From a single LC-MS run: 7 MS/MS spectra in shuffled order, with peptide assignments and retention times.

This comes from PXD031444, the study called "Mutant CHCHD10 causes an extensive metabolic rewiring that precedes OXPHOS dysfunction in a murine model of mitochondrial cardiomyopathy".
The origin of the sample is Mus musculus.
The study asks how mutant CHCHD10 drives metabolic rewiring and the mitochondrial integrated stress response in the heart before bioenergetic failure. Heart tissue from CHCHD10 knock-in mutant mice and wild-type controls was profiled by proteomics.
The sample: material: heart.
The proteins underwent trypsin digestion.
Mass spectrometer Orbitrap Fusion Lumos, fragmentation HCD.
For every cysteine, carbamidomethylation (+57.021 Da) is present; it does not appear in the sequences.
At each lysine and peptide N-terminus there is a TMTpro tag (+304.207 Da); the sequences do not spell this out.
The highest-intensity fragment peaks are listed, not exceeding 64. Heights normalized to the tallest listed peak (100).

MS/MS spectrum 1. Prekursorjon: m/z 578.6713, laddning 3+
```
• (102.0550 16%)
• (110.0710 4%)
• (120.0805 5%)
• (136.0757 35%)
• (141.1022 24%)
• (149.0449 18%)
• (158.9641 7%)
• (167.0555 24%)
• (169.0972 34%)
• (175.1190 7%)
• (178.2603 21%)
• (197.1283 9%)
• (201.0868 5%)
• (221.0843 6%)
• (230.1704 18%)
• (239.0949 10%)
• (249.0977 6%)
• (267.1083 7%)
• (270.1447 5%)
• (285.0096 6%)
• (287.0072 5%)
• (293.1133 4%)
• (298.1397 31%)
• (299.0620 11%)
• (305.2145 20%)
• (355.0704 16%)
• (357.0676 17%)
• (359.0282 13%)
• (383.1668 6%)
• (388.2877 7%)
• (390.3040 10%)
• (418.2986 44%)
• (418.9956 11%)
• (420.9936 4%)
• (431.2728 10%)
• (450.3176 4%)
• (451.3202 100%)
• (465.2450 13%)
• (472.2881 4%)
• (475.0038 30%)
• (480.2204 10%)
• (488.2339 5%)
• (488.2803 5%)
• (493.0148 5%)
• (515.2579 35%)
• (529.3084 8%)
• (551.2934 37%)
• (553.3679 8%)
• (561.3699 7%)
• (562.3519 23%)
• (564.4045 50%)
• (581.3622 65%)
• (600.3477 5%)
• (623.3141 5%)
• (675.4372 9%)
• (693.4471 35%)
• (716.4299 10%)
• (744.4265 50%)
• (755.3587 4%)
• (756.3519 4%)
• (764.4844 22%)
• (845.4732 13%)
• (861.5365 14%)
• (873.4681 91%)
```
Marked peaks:
| m/z | ion |
|---|---|
| 451.32 | y1 |
| 564.40 | y2 |
| 693.45 | y3 |
| 764.48 | y4 |
| 861.54 | y5 |
| 431.27 | y5++ |
| 418.30 | b1 |
| 581.36 | b2 |
| 744.43 | b3 |
| 873.47 | b4 |
| 675.44 | y3-H2O |
| 390.30 | a1 |
| 553.37 | a2 |
| 716.43 | a3 |
| 845.47 | a4 |
| 141.10 | internal PA-CO |
| 169.10 | internal PA |
| 201.09 | internal AE |
| 293.11 | internal YE |
| 298.14 | internal EPA |
| 102.06 | immonium E |
| 136.08 | immonium Y |
| 305.21 | tag ion |
Top hit: LYYEPAELK [99%]
Eluted at 66.7 min

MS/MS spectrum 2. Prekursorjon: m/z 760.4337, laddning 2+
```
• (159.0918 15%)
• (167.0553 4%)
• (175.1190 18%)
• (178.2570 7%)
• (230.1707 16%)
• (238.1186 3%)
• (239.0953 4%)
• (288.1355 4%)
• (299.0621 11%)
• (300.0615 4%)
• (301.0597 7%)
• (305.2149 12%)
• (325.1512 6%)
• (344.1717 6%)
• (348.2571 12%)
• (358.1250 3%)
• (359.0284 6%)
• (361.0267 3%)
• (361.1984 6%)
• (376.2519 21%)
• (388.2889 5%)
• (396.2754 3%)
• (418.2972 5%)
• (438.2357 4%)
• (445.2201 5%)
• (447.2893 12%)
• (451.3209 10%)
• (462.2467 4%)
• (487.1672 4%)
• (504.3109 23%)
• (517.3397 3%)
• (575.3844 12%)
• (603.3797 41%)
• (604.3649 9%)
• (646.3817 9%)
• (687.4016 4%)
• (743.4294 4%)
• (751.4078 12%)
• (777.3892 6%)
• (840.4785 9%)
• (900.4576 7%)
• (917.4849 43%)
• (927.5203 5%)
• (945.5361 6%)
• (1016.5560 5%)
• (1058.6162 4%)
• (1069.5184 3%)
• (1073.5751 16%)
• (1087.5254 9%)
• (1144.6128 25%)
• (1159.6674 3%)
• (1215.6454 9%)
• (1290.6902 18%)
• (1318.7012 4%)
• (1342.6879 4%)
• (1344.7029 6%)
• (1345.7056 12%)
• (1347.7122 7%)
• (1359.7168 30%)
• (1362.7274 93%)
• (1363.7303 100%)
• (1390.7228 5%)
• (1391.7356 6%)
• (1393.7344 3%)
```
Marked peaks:
| m/z | ion |
|---|---|
| 175.12 | y1 |
| 361.20 | y2 |
| 462.25 | y3 |
| 917.48 | y8 |
| 1016.56 | y9 |
| 1073.58 | y10 |
| 1144.61 | y11 |
| 376.25 | b1 |
| 447.29 | b2 |
| 504.31 | b3 |
| 603.38 | b4 |
| 945.54 | b8 |
| 1058.62 | b9 |
| 1159.67 | b10 |
| 344.17 | y2-NH3 |
| 445.22 | y3-NH3 |
| 900.46 | y8-NH3 |
| 927.52 | b8-H2O |
| 348.26 | a1 |
| 575.38 | a4 |
| 159.09 | immonium W |
| 305.21 | tag ion |
Top hit: AAGVPSASITWR [99%]
Eluted at 54.2 min

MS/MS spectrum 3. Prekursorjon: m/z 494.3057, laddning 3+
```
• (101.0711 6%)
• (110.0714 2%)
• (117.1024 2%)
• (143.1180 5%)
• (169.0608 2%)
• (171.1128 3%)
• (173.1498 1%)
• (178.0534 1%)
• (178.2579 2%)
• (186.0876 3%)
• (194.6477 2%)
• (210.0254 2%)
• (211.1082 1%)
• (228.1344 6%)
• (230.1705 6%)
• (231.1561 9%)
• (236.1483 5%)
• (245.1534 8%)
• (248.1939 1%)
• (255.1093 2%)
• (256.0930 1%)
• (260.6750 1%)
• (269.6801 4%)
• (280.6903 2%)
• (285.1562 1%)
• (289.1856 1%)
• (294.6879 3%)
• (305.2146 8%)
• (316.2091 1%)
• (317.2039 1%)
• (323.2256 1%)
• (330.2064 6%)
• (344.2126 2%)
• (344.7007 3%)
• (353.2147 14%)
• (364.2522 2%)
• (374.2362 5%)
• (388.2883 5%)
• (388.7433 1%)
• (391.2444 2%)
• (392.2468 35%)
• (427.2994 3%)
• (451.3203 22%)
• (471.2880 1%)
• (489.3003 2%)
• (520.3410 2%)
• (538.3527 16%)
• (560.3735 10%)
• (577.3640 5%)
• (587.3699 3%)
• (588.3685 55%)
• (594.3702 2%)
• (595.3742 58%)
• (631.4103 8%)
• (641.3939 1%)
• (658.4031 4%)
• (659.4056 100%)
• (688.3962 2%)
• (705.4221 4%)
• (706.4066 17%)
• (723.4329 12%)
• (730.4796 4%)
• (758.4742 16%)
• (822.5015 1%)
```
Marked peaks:
| m/z | ion |
|---|---|
| 451.32 | y1 |
| 538.35 | y2 |
| 269.68 | y2++ |
| 595.37 | y3 |
| 723.43 | y4 |
| 822.50 | y5 |
| 392.25 | b1 |
| 489.30 | b2 |
| 588.37 | b3 |
| 659.41 | b4 |
| 758.47 | b5 |
| 520.34 | y2-H2O |
| 260.68 | y2-H2O++ |
| 577.36 | y3-H2O |
| 289.19 | y3-H2O++ |
| 705.42 | y4-H2O |
| 706.41 | y4-NH3 |
| 353.21 | y4-H2O++ |
| 471.29 | b2-H2O |
| 641.39 | b4-H2O |
| 364.25 | a1 |
| 560.37 | a3 |
| 631.41 | a4 |
| 730.48 | a5 |
| 143.12 | internal VA-CO |
| 171.11 | internal VA |
| 186.09 | internal QG |
| 228.13 | internal VQ |
| 285.16 | internal VQG |
| 101.07 | immonium Q |
| 305.21 | tag ion |
Top hit: SPVAVQGSK [99%]
Eluted at 30.2 min

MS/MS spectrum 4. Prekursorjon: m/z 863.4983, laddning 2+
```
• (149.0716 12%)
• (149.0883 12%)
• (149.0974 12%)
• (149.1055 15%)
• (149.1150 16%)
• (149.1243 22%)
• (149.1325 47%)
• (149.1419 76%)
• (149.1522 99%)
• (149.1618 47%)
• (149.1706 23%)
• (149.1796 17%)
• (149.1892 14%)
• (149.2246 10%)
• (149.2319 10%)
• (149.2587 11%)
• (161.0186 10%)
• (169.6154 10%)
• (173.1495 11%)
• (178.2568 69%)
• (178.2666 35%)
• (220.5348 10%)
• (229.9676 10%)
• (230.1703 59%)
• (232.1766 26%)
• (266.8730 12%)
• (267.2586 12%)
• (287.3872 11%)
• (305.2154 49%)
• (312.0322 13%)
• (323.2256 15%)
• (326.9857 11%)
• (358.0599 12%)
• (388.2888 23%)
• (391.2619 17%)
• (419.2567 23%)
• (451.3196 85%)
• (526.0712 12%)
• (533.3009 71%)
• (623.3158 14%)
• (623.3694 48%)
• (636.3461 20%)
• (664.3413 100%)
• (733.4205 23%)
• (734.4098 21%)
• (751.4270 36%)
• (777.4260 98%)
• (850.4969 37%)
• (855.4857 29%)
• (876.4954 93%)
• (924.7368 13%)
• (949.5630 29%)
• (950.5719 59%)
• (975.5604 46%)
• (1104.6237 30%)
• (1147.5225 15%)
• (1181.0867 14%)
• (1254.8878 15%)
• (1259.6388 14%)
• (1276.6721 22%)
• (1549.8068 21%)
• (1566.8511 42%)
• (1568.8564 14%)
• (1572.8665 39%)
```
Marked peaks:
| m/z | ion |
|---|---|
| 451.32 | y1 |
| 623.37 | y3 |
| 751.43 | y4 |
| 850.50 | y5 |
| 949.56 | y6 |
| 419.26 | b1 |
| 533.30 | b2 |
| 664.34 | b3 |
| 777.43 | b4 |
| 876.50 | b5 |
| 975.56 | b6 |
| 733.42 | y4-H2O |
| 391.26 | a1 |
| 636.35 | a3 |
| 305.22 | tag ion |
Top hit: NNMIVVQGDK [99%]
Eluted at 46.4 min

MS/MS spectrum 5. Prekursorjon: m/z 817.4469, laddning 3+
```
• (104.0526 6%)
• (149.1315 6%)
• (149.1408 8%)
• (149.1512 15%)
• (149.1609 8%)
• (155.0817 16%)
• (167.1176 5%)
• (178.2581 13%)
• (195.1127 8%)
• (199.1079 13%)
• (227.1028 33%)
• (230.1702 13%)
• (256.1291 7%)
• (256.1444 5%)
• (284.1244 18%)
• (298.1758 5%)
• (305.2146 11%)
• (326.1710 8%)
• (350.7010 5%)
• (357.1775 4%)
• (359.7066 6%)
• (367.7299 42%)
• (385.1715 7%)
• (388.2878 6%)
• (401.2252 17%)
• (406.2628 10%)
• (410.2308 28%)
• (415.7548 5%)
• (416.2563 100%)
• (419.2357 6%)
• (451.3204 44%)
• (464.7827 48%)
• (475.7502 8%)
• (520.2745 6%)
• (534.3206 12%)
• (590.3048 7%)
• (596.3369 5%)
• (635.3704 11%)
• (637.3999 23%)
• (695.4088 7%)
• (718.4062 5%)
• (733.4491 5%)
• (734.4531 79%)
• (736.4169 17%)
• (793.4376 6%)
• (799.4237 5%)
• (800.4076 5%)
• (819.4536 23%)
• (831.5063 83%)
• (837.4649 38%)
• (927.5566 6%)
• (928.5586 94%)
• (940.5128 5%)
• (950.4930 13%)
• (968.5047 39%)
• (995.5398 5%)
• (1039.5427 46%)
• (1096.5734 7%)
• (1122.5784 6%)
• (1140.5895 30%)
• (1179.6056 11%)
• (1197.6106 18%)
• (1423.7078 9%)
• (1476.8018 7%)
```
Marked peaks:
| m/z | ion |
|---|---|
| 451.32 | y1 |
| 637.40 | y2 |
| 734.45 | y3 |
| 367.73 | y3++ |
| 831.51 | y4 |
| 416.26 | y4++ |
| 928.56 | y5 |
| 464.78 | y5++ |
| 406.26 | b1 |
| 534.32 | b2 |
| 635.37 | b3 |
| 736.42 | b4 |
| 837.46 | b5 |
| 968.50 | b6 |
| 1039.54 | b7 |
| 1140.59 | b8 |
| 1197.61 | b9 |
| 1423.71 | b11 |
| 718.41 | b4-H2O |
| 819.45 | b5-H2O |
| 950.49 | b6-H2O |
| 1122.58 | b8-H2O |
| 1179.61 | b9-H2O |
| 940.51 | a6 |
| 155.08 | internal GP |
| 167.12 | internal PP-CO |
| 195.11 | internal PP |
| 199.11 | internal PE-CO |
| 227.10 | internal PE |
| 256.13 | internal TGP |
| 284.12 | internal GPE |
| 326.17 | internal PEV |
| 385.17 | internal TGPE |
| 520.27 | internal PEVPP |
| 104.05 | immonium M |
| 305.21 | tag ion |
Top hit: TQTTTMATGPEVPPPWK [99%]
Eluted at 64.9 min

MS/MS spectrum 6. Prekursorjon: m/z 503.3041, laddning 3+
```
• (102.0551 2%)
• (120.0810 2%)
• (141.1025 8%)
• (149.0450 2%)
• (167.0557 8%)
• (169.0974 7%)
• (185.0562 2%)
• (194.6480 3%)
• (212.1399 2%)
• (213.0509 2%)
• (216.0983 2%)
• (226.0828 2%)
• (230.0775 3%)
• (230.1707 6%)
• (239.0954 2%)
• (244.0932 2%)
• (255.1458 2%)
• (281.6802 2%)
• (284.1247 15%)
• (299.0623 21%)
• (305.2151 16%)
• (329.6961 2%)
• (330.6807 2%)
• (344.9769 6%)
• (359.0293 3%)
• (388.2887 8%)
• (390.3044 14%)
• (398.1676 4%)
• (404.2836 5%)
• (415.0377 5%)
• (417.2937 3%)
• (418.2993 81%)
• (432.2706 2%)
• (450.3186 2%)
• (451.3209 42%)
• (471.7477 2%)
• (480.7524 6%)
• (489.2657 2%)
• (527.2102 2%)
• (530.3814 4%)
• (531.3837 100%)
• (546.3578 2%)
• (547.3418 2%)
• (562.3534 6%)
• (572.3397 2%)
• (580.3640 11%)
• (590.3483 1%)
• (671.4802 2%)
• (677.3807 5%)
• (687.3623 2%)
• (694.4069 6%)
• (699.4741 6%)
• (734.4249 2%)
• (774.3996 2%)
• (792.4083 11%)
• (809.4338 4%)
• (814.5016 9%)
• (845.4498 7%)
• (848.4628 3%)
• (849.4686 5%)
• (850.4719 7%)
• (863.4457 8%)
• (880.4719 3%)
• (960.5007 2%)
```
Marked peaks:
| m/z | ion |
|---|---|
| 451.32 | y1 |
| 580.36 | y2 |
| 694.41 | y3 |
| 809.43 | y4 |
| 880.47 | y5 |
| 489.27 | y6++ |
| 418.30 | b1 |
| 531.38 | b2 |
| 699.47 | b4 |
| 814.50 | b5 |
| 562.35 | y2-H2O |
| 281.68 | y2-H2O++ |
| 677.38 | y3-NH3 |
| 792.41 | y4-NH3 |
| 863.45 | y5-NH3 |
| 960.50 | y6-NH3 |
| 480.75 | y6-NH3++ |
| 390.30 | a1 |
| 671.48 | a4 |
| 141.10 | internal PA-CO |
| 169.10 | internal PA |
| 216.10 | internal NE-CO |
| 226.08 | internal NE-H2O |
| 230.08 | internal DN |
| 244.09 | internal NE |
| 284.12 | internal PAD |
| 398.17 | internal PADN |
| 527.21 | internal PADNE |
| 102.06 | immonium E |
| 305.22 | tag ion |
Top hit: LIPADNEK [99%]
Eluted at 47.8 min

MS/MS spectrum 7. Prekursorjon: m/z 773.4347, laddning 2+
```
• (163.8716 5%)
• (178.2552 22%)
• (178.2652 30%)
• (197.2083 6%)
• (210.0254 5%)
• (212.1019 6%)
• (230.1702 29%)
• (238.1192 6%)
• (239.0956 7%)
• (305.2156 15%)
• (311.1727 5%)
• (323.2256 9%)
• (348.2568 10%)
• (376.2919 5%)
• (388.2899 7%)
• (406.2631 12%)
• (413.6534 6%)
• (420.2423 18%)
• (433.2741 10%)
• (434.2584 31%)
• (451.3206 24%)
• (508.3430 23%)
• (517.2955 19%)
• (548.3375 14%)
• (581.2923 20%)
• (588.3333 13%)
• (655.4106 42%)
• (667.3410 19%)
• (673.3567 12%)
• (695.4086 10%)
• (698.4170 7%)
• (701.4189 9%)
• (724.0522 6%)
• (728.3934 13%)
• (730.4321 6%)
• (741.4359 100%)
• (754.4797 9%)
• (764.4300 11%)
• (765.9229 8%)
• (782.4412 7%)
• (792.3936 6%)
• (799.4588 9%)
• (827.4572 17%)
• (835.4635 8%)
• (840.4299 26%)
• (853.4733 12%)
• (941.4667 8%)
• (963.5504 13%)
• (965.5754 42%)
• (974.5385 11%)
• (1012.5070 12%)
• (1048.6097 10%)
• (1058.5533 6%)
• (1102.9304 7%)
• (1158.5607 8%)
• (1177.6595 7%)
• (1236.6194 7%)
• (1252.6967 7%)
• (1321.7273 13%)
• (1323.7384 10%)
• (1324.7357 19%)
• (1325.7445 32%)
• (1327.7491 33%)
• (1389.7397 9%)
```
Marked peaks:
| m/z | ion |
|---|---|
| 451.32 | y1 |
| 508.34 | y2 |
| 655.41 | y3 |
| 754.48 | y4 |
| 965.58 | y6 |
| 434.26 | b1 |
| 581.29 | b2 |
| 792.39 | b4 |
| 1048.61 | y7-CH4SO |
| 517.30 | b2-CH4SO |
| 728.39 | b4-CH4SO |
| 827.46 | b5-CH4SO |
| 406.26 | a1 |
| 741.44 | p-CH4SO++ |
| 764.43 | p-H2O++ |
| 311.17 | internal PNV |
| 305.22 | tag ion |
Top hit: EM[+15.9949]PNVFGK [99%]
Eluted at 48.5 min